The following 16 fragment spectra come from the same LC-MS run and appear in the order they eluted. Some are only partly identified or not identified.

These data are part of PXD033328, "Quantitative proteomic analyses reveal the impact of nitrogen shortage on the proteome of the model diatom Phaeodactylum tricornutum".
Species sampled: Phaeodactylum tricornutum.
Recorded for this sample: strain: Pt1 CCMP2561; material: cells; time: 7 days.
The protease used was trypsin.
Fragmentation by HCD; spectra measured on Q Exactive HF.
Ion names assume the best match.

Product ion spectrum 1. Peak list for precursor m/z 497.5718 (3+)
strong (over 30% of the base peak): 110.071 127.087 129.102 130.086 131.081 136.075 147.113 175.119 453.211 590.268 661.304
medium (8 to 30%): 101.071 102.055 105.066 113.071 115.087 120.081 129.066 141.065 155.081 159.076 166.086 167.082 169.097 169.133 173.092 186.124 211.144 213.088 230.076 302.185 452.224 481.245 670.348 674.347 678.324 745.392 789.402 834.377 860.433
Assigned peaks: none made
Peptide: none found

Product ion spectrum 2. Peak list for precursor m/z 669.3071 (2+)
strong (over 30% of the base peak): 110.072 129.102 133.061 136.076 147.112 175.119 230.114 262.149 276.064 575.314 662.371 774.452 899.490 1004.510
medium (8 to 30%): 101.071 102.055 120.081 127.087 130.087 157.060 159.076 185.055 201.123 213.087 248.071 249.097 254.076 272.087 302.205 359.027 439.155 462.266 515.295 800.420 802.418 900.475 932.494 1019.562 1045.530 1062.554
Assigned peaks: none made
Peptide: none found

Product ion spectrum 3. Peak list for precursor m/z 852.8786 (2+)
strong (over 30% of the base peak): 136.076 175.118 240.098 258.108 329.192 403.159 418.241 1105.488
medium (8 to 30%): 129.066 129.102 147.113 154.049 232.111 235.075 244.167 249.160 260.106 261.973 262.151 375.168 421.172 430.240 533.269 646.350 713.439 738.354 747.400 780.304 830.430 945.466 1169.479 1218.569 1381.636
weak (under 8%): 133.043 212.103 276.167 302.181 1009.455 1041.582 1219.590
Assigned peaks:
175.118 → y1 +R
262.151 → y2 +S
418.241 → y4 +GV
533.269 → y5 +D
646.350 → y6 +I
747.400 → y7 +T
1009.455 → y9 +DM(ox)
258.108 → b2 +EQ
421.172 → b3 +Y
945.466 → y9-CH4SO
1105.488 → y10-CH4SO
1381.636 → y12-CH4SO
240.098 → b2-H2O
403.159 → b3-H2O
133.043 → imm C(cam)
136.076 → imm Y
Peptide: EQYLC(cam)DM(ox)TIDGVSR selected as M+2
Assignment confidence: 99%
Modified residues: carbamidomethylation on C5 and oxidation on M7
Bond coverage: 9 of 13
Order taken from the database: E1-Q2, L4-C5, D6-M7, G11-V12

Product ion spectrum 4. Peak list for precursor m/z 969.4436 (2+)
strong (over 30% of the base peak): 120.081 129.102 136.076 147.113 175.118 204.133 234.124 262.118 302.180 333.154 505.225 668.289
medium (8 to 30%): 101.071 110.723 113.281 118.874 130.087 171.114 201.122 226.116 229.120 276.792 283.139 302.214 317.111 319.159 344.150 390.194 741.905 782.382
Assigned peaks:
147.113 → y1 +K
204.133 → y2 +G
319.159 → y3 +D
390.194 → y4 +A
505.225 → y5 +D
668.289 → y6 +Y
262.118 → b2 +NF
333.154 → b3 +A
129.102 → y1-H2O
130.087 → y1-NH3
234.124 → a2
171.114 → int(GI)
120.081 → imm F
136.076 → imm Y
Peptide: NFAAGM(ox)SGGIAYIYDADGK selected as M+1
Assignment confidence: 90%
Modified residues: oxidation on M6
Bond coverage: 8 of 18
Order taken from the database: N1-F2, A4-I13

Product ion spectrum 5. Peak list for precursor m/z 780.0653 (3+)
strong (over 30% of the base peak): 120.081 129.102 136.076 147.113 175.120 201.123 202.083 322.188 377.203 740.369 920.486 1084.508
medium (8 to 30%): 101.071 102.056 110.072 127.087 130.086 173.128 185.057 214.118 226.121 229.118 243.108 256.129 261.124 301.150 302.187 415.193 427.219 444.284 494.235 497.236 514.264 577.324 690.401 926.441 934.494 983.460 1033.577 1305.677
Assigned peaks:
147.113 → y1 +K
377.203 → y3 +TE
577.324 → y5 +TV
690.401 → y6 +I
920.486 → y8 +TE
1033.577 → y9 +I
1305.677 → y12 +SGQ
202.083 → b2 +SN
301.150 → b3 +V
415.193 → b4 +N
514.264 → b5 +V
129.102 → y1-H2O
130.086 → y1-NH3
185.057 → b2-NH3
497.236 → b5-NH3
243.108 → int(GAN)
101.071 → imm Q
102.056 → imm E
120.081 → imm F
Peptide: SNVNVFGANQSGQITEITVTEK selected as M+2
Assignment confidence: 98%
Modified residues: none
Bond coverage: 11 of 21
Order taken from the database: S1-N2, F6-Q10, S11-Q13, T15-E16, T18-V19, T20-E21

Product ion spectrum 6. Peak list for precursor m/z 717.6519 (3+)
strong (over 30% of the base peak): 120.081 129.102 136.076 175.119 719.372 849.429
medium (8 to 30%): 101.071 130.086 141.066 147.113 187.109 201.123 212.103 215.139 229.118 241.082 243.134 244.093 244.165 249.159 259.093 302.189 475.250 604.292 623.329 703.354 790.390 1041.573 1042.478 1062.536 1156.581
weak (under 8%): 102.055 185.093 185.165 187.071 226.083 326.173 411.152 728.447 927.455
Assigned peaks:
147.113 → y1 +K
927.455 → y7
1042.478 → y8 +D
187.071 → b2 +AD
244.093 → b3 +G
129.102 → y1-H2O
130.086 → y1-NH3
226.083 → b3-H2O
102.055 → imm E
120.081 → imm F
Peptide: ADGNFTEMEIDENFDFKK selected as M+1
Assignment confidence: 90%
Modified residues: none
Bond coverage: 5 of 17
Order taken from the database: A1-D2, N4-I10, E12-K17

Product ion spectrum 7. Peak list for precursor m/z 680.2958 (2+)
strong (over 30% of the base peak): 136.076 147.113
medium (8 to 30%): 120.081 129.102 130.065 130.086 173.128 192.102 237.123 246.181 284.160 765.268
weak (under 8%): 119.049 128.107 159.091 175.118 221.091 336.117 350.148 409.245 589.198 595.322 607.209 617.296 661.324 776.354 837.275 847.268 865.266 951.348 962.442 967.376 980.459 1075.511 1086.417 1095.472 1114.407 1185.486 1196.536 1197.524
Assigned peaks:
147.113 → y1 +K
246.181 → y2 +V
409.245 → y3 +Y
595.322 → y4 +W
1095.472 → y8
765.268 → b6
951.348 → b7 +W
1114.407 → b8 +Y
129.102 → y1-H2O
130.086 → y1-NH3
962.442 → y7-H2O
237.123 → a2
1086.417 → a8
350.148 → int(WY)
120.081 → imm F
136.076 → imm Y
159.091 → imm W
Peptide: YTDFTDWYVK with a sodium ion in place of a proton (+21.982 Da) (unlocalised)
Assignment confidence: 90%

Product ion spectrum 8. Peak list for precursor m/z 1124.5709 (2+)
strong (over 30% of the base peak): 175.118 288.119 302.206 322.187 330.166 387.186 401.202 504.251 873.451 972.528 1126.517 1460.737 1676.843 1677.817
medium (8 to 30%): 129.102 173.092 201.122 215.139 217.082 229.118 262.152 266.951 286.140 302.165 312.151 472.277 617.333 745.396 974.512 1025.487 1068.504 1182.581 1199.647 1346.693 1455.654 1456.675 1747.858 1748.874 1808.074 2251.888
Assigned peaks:
175.118 → y1 +R
262.152 → y2 +S
504.251 → y4 +NQ
617.333 → y5 +I
745.396 → y6 +Q
873.451 → y7 +Q
972.528 → y8 +V
1199.647 → y10 +NI
1460.737 → y12 +NF
1676.843 → y14 +SE
1747.858 → y15 +A
215.139 → b2 +IT
330.166 → b3 +D
401.202 → b4 +A
312.151 → b3-H2O
217.082 → int(TD)
286.140 → int(DAV)
288.119 → int(TDA)
387.186 → int(TDAV)
1748.874 → y15 iso1
Peptide: ITDAVASENFNIVQQINQSR selected as M+1
Assignment confidence: 99%
Modified residues: none
Bond coverage: 14 of 19
Order taken from the database: I1-T2, S7-E8, N9-F10, N11-I12, N17-Q18

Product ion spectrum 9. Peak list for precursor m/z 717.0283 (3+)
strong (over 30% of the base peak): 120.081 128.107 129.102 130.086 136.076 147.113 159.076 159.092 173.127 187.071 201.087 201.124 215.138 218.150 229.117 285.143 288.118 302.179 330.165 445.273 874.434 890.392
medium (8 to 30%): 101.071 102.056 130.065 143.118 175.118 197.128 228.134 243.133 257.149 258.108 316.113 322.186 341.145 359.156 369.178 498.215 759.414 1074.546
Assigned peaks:
147.113 → y1 +K
218.150 → y2 +A
445.273 → y5 +GAV
759.414 → y7 +WQ
874.434 → y8 +D
890.392 → b8
130.086 → y1-NH3
201.124 → y2-NH3
129.102 → a2
228.134 → int(GAV)
359.156 → int(KDD)
101.071 → imm Q
159.092 → imm W
Peptide: GVM(ox)KDDLDLASLDWQGAVAK selected as M+1
Assignment confidence: 90%
Modified residues: oxidation on M3
Bond coverage: 6 of 19
Order taken from the database: G1-D8, L9-L12, W14-Q15, G16-V18

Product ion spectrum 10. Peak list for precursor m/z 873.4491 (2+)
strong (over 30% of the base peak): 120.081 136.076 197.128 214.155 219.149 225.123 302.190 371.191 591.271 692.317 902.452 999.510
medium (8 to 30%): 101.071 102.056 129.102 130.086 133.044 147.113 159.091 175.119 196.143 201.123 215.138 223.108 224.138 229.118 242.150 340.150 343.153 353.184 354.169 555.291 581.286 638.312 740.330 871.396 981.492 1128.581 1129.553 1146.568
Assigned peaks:
147.113 → y1 +K
591.271 → y6
692.317 → y7 +T
902.452 → y9 +PL
999.510 → y10 +P
1146.568 → y11 +F
242.150 → b2 +QL
371.191 → b3 +E
129.102 → y1-H2O
130.086 → y1-NH3
981.492 → y10-H2O
1128.581 → y11-H2O
1129.553 → y11-NH3
224.138 → b2-H2O
225.123 → b2-NH3
353.184 → b3-H2O
354.169 → b3-NH3
581.286 → b5-H2O
101.071 → a1
214.155 → a2
197.128 → int(LT-H2O)
201.123 → int(ID-CO)
215.138 → int(LT)
229.118 → int(ID)
102.056 → imm E
120.081 → imm F
Peptide: QLEIDFPPLTGGDQSK selected as M+1
Assignment confidence: 90%
Modified residues: none
Bond coverage: 8 of 15
Order taken from the database: Q1-L2, I4-D5, P8-L9, G11-S15

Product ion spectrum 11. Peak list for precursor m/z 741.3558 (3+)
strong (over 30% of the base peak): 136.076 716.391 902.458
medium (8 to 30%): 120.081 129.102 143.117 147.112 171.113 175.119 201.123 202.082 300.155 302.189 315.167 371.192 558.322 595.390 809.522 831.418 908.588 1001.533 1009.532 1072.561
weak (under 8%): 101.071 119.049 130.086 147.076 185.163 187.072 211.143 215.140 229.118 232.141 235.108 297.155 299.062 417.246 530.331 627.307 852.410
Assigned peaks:
175.119 → y1 +R
417.246 → y3 +LE
530.331 → y4 +L
716.391 → y6 +GE
831.418 → y7 +D
902.458 → y8 +A
1001.533 → y9 +V
1072.561 → y10 +A
202.082 → b2 +NS
315.167 → b3 +L
297.155 → b3-H2O
143.117 → int(AV-CO)
171.113 → int(AV)
187.072 → int(AD)
201.123 → int(SL)
229.118 → int(VE)
235.108 → int(YA)
300.155 → int(GEL)
101.071 → imm Q
136.076 → imm Y
Peptide: NSLVEDEAQYAVADGELLER selected as M+1
Assignment confidence: 80%
Other possibilities: NSLVEDEAQ(deam)YAVADGELLER (confidence 20%)

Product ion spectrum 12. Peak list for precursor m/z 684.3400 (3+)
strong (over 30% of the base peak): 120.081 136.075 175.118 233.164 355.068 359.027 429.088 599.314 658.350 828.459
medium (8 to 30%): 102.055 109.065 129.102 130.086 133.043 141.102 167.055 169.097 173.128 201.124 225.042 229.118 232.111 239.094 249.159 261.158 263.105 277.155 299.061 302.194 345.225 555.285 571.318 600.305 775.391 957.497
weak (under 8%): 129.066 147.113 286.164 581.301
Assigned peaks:
175.118 → y1 +R
345.225 → y3 +GL
571.318 → y5 +PE
286.164 → y5²⁺
658.350 → y6 +S
828.459 → y8 +GI
957.497 → y9 +E
261.158 → b2 +FI
277.155 → y5-H2O²⁺
600.305 → b5-H2O
233.164 → a2
102.055 → imm E
120.081 → imm F
133.043 → imm C(cam)
Peptide: FIVEEFC(cam)PAEGISPEGLR selected as M+1
Assignment confidence: 90%
Modified residues: carbamidomethylation on C7
Bond coverage: 7 of 17
Order taken from the database: F1-I2, V3-A9, G11-I12, P14-E15, G16-L17

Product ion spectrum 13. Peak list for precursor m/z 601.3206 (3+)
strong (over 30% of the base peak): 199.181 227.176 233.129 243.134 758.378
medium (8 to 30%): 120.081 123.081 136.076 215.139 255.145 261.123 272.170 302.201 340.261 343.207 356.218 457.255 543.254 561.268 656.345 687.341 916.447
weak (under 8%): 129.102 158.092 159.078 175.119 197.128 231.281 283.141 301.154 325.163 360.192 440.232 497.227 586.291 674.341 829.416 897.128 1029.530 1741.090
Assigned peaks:
175.119 → y1 +R
272.170 → y2 +P
343.207 → y3 +A
457.255 → y4 +N
586.291 → y5 +E
687.341 → y6 +T
758.378 → y7 +A
829.416 → y8 +A
916.447 → y9 +S
1029.530 → y10 +L
261.123 → b2 +(ac)-AF
360.192 → b3 +V
561.268 → b5 +NS
674.341 → b6 +L
158.092 → y1-NH3
255.145 → y2-NH3
440.232 → y4-NH3
543.254 → b5-H2O
656.345 → b6-H2O
233.129 → a2
159.078 → int(SA)
283.141 → int(NAP)
120.081 → imm F
Peptide: (ac)-AFVNSLVLSAATENAPR
Assignment confidence: 85%
Modified residues: acetylation on the N-terminus
Bond coverage: 14 of 16
Order taken from the database: A1-F2, N4-S5

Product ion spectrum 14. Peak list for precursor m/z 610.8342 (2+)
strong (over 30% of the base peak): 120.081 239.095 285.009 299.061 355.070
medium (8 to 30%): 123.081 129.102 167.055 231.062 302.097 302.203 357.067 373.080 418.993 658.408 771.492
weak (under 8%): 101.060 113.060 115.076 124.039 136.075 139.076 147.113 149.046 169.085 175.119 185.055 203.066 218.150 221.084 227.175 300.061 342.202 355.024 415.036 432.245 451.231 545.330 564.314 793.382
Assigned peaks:
147.113 → y1 +K
218.150 → y2 +A
432.245 → y4 +DV
545.330 → y5 +L
658.408 → y6 +L
771.492 → y7 +L
231.062 → b2 +DD
302.097 → b3 +A
129.102 → y1-H2O
203.066 → a2
342.202 → int(LLD)
120.081 → imm F
Peptide: DDAFLLLDVAK selected as M+1
Assignment confidence: 99%
Modified residues: none
Bond coverage: 8 of 10
Order taken from the database: D8-V9

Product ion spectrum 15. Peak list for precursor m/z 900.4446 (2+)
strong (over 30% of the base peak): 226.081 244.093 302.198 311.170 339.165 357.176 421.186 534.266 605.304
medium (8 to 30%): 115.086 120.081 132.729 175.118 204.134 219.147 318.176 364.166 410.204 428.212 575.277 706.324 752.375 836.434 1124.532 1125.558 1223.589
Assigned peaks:
204.134 → y2 +GK
364.166 → y3 +C(cam)
421.186 → y4 +G
534.266 → y5 +L
605.304 → y6 +A
752.375 → y7 +F
1124.532 → y11
1223.589 → y12 +V
244.093 → b2 +EN
357.176 → b3 +I
428.212 → b4 +A
575.277 → b5 +F
226.081 → b2-H2O
339.165 → b3-H2O
410.204 → b4-H2O
120.081 → imm F
Peptide: ENIAFVGDSLFALGC(cam)GK selected as M+2
Assignment confidence: 99%
Modified residues: carbamidomethylation on C15
Bond coverage: 11 of 16
Order taken from the database: E1-N2, G7-L10, G16-K17

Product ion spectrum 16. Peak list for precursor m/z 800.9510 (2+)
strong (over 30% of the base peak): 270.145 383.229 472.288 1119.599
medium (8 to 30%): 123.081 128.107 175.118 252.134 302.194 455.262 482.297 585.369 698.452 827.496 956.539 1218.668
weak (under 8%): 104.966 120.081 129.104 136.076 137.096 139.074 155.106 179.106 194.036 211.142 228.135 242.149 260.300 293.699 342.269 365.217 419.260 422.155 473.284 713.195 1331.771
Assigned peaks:
175.118 → y1 +R
472.288 → y4 +PSI
585.369 → y5 +L
698.452 → y6 +L
827.496 → y7 +E
956.539 → y8 +E
1119.599 → y9 +Y
1218.668 → y10 +V
1331.771 → y11 +L
270.145 → b2 +(ac)-LN
383.229 → b3 +L
482.297 → b4 +V
455.262 → y4-NH3
252.134 → b2-H2O
365.217 → b3-H2O
128.107 → a1
242.149 → a2
211.142 → int(LP)
228.135 → int(NL)
422.155 → int(YEE)
136.076 → imm Y
Peptide: (ac)-LNLVYEELLPSIR
Assignment confidence: 85%
Modified residues: acetylation on the N-terminus
Bond coverage: 9 of 12
Order taken from the database: L1-N2, P10-I12